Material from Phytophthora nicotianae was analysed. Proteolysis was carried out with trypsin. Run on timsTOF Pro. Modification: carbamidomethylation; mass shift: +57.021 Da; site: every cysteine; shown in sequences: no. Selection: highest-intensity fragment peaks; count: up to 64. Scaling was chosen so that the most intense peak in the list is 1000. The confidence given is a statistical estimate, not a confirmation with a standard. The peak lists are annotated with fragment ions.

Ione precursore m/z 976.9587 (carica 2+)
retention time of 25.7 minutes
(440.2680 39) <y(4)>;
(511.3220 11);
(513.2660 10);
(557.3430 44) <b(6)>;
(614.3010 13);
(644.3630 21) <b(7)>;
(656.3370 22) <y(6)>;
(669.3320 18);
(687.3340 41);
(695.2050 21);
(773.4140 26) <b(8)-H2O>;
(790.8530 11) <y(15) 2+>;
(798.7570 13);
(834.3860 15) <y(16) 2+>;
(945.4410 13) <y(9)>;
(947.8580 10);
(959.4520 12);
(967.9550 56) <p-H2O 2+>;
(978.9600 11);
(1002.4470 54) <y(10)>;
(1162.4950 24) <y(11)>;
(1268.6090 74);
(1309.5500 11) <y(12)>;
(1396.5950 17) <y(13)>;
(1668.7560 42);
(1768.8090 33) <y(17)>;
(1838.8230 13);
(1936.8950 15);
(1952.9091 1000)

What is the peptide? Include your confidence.
LATSALSFCGSSDSEPAPR (confidence 99%)